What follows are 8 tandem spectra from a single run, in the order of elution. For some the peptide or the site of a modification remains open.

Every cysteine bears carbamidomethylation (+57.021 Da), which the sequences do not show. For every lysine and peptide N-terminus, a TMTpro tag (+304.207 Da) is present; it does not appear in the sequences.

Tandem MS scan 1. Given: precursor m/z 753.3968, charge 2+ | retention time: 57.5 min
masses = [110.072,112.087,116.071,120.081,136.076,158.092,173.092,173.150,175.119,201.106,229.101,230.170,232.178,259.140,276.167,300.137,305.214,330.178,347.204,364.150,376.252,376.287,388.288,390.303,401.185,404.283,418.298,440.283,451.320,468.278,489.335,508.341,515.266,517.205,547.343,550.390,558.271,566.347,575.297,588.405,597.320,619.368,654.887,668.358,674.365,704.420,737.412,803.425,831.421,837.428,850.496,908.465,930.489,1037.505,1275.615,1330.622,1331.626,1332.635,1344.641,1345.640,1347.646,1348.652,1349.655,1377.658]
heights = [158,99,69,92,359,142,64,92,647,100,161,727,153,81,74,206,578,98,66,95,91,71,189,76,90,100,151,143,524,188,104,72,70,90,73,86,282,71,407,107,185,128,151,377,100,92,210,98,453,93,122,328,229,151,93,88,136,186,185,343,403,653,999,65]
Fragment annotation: immonium R-NH3 112.09; immonium Y 136.08; y1-NH3 158.09; y1 175.12; y2-NH3 259.14; y2 276.17; internal-PMA 300.14; intact tag 305.21; y3-NH3 330.18; y3 347.20; internal-EAY 364.15; internal-PMAT 401.19; a1 440.28; b1 468.28; y5-NH3 558.27; y5 575.30; b2 597.32; b3 668.36; y6 674.37; a4 803.43; b4 831.42; y7 837.43; y8 908.47; b5 930.49; y9 1037.51
Proposed peptides:
#1 YEAYVPMATR picked at isotope +1, probability 0.99
Calculated mass: 1503.7716 Da; Measured neutral mass: 1504.779 Da (M+1 peak); Residues whose order the peaks leave open: P6-M7

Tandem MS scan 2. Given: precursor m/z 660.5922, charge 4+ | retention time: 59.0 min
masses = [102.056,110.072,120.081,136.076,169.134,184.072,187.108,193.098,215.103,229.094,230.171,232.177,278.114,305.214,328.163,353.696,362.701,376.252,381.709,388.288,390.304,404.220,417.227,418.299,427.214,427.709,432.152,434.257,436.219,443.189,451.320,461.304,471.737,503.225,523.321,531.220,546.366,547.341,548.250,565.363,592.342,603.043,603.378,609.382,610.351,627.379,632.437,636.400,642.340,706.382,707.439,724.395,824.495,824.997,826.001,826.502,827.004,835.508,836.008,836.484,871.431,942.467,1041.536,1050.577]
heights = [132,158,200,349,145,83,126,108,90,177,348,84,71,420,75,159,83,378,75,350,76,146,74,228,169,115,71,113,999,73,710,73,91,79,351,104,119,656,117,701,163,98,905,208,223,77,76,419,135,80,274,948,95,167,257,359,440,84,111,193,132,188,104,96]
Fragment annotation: immonium E 102.06; immonium F 120.08; immonium Y 136.08; intact tag 305.21; internal-NNV 328.16; b1 376.25; internal-NNVD 443.19; y1 451.32; b2 523.32; y2 565.36; b3-H2O 592.34; b3 610.35; y3 636.40; b4-H2O 706.38; y4 707.44; b4 724.40; y5 836.48; b5 871.43; b6 942.47; b7 1041.54; y7 1050.58
Proposed peptides:
#1 AFSNM[Oxidation]AVGYNNVDVEAANK picked at isotope +1, probability 0.95
Calculated mass: 2637.3354 Da; Measured neutral mass: 2638.340 Da (M+1 peak); Residues whose order the peaks leave open: G8-V12, D13-V14

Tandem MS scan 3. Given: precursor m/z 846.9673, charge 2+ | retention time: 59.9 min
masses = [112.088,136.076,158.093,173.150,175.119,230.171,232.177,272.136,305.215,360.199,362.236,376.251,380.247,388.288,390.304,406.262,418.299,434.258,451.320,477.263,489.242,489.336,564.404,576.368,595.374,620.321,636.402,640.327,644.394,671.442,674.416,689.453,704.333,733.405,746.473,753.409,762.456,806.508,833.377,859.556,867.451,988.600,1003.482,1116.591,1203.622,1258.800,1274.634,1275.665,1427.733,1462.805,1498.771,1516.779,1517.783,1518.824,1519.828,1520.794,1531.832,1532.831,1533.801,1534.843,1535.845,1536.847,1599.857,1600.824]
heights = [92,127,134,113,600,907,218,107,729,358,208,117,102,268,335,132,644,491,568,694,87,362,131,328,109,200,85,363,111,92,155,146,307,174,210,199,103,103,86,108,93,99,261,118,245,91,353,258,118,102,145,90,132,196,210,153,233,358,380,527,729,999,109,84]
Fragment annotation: immonium R-NH3 112.09; y1-NH3 158.09; y1 175.12; y2-NH3 272.14; intact tag 305.22; y3 360.20; a1 390.30; b1 418.30; y4 489.24; b2 489.34; b3 576.37; b4-H2O 671.44; b4 689.45; y6 704.33; b5 746.47; y7 833.38; b6 859.56; b7 988.60; y9 1003.48; y12 1274.63
Proposed peptides:
#1 LASIGLENTEANR picked at isotope +1, probability 0.99
Calculated mass: 1690.9175 Da; Measured neutral mass: 1691.920 Da (M+1 peak); Residues whose order the peaks leave open: N8-T9, A11-N12

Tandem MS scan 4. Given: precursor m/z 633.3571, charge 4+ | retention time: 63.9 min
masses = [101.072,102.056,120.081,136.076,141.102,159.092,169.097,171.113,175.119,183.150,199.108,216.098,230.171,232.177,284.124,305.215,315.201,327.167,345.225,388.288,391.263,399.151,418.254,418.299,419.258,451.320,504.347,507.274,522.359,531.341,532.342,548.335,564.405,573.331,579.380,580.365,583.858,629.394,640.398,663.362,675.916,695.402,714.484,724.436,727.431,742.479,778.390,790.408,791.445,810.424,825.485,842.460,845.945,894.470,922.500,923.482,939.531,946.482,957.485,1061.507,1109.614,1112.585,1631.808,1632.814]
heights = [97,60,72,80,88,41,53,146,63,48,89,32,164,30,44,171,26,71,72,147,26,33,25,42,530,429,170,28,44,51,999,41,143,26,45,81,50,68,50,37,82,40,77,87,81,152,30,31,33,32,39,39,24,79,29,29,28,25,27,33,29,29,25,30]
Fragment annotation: immonium E 102.06; immonium F 120.08; internal-PA-CO 141.10; internal-PA 169.10; internal-PAD 284.12; intact tag 305.22; a1 391.26; internal-PADD 399.15; b1 419.26; a2 504.35; b2 532.34; internal-DK 548.34; y2 580.37; b3 629.39; internal-DDK 663.36; y6^2 695.40; a4 714.48; y3 727.43; b4 742.48; internal-DDKD 778.39; y8^2 810.42; y4 842.46; y9^2 845.95; y10^2 894.47; internal-PADDKD 946.48; y5 957.49
Proposed peptides:
#1 NLPIPADDKDDFKE picked at isotope +1, probability 0.99
Calculated mass: 2528.3944 Da; Measured neutral mass: 2529.399 Da (M+1 peak); Residues whose order the peaks leave open: K13-E14

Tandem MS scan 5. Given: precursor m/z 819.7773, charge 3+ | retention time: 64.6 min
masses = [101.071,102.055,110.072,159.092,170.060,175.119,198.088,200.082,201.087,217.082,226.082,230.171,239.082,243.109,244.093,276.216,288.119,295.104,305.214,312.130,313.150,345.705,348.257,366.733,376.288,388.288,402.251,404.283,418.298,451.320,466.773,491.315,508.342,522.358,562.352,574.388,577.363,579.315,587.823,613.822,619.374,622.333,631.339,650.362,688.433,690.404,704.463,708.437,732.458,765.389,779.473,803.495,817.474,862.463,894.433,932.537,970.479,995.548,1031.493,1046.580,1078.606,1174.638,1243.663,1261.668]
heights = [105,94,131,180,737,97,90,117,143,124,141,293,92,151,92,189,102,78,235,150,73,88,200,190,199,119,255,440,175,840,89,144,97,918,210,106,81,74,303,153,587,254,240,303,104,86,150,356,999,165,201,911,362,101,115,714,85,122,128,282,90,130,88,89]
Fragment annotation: immonium Q 101.07; immonium E 102.06; immonium H 110.07; y1 175.12; intact tag 305.21; b1 418.30; b3 574.39; y6 650.36; b4 688.43; y7 765.39; b5 817.47; y8 894.43; y9 1031.49
Proposed peptides:
#1 IGVNEPSQLAIHEN[Deamidated]AYGLAR, probability 0.90
Calculated mass: 2456.2984 Da; Source protein: Fructose-bisphosphate aldolase 6, cytosolic (FBA6, Q9SJQ9); Measured neutral mass: 2456.310 Da; Residues whose order the peaks leave open: G2-V3, P6-I11, A15-A19

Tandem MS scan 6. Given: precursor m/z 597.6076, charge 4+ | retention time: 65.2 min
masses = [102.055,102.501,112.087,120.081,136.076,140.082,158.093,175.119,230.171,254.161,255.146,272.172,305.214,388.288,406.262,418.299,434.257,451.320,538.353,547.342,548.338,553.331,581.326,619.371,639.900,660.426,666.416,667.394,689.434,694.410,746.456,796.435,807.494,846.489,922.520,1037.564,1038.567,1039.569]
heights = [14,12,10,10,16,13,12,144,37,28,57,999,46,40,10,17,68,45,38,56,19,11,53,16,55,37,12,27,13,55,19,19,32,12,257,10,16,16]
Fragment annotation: immonium E 102.06; intact tag 305.21; b1 418.30; y1 451.32; y2 538.35; b2 547.34; b6^2 639.90; b3 660.43; y3 667.39; b7^2 689.43; b8^2 746.46; y4 796.44; b5 846.49
Proposed peptides:
#1 LELADKVNVEESK picked at isotope +1, probability 0.90
Calculated mass: 2385.3937 Da; Measured neutral mass: 2386.401 Da (M+1 peak); Residues whose order the peaks leave open: A4-D5

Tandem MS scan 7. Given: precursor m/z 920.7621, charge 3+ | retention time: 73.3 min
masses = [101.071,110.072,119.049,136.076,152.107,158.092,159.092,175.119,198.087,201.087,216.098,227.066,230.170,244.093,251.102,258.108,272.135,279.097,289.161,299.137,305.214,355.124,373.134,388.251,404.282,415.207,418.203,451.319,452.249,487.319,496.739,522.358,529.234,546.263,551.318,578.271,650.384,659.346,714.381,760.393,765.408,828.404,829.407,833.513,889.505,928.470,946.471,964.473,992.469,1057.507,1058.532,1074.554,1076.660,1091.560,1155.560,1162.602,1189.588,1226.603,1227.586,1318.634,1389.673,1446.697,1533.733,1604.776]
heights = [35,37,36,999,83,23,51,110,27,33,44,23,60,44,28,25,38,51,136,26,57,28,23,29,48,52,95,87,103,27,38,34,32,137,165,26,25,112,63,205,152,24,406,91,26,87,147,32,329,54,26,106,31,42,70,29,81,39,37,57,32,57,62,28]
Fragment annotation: immonium Q 101.07; immonium Y 136.08; y1-NH3 158.09; immonium W 159.09; y1 175.12; internal-ASG-H2O 198.09; internal-AE 201.09; internal-ASG 216.10; internal-DQ 244.09; internal-YD-CO 251.10; internal-QE 258.11; y2-NH3 272.14; internal-YD 279.10; y2 289.16; intact tag 305.21; internal-EDQ-H2O 355.12; internal-EDQ 373.13; y3 418.20; b1 452.25; b2-CH4SO 487.32; y4-NH3 529.23; y4 546.26; b2 551.32; b3-CH4SO 650.38; y5 659.35; b3 714.38; y6 760.39; b4-CH4SO 765.41; b4 829.41; y7-H2O 928.47; y7 946.47; a5 964.47; b5 992.47; y8-NH3 1057.51
Proposed peptides:
#1 M[Oxidation]VYDYYASGAEDQWTLQENR picked at isotope +1, probability 0.98
Calculated mass: 2758.2506 Da; Measured neutral mass: 2759.264 Da (M+1 peak); Residues whose order the peaks leave open: Y6-Q13

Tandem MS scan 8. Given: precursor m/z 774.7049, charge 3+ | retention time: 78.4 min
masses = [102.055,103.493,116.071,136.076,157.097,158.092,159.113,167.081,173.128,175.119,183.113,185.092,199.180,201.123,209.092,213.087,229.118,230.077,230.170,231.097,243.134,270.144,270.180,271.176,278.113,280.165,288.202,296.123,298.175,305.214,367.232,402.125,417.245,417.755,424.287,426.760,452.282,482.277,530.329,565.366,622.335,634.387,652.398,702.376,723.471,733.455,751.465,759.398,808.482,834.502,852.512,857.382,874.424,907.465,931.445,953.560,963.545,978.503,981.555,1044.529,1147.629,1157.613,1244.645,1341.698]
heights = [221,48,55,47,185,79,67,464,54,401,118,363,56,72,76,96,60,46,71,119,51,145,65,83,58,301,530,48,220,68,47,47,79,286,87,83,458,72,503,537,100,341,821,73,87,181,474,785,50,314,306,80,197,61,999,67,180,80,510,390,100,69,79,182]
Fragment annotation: immonium E 102.06; immonium Y 136.08; y1-NH3 158.09; y1 175.12; intact tag 305.21; b3 622.34; y7 857.38; b6 907.47; b7 978.50
Proposed peptides:
#1 DTTLN[Deamidated]GAVEQMYTEMASR, probability 0.30
#2 WVNSQTSQAHCPMCRR, probability 0.20
Different peptides fit this precursor.
Measured neutral mass: 2321.093 Da

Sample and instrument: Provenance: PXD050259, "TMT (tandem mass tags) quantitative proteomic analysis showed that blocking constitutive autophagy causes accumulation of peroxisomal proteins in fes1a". The sample under study is from Arabidopsis thaliana. The study asks how autophagy contributes to acquired thermotolerance in Arabidopsis lacking the HSP70 co-chaperone FES1a. atg7 and atg7 fes1a seedlings were heat-acclimated, exposed to lethal heat stress and allowed to recover for 24 h, with unstressed seedlings as controls, in three biological replicates. Proteomes were compared by TMT quantitative proteomics. Nine-day-old seedlings were lysed in SDT buffer, digested with trypsin by FASP, and 100 µg peptides per sample were TMT-labelled. The pooled peptides were fractionated and analysed by LC-MS/MS on a Q Exactive HF. Recorded for this sample: material: seedlings; medium: MS solid medium. Digestion was done with trypsin. The fragmentation method was HCD, and the measurements were made on Q Exactive HF.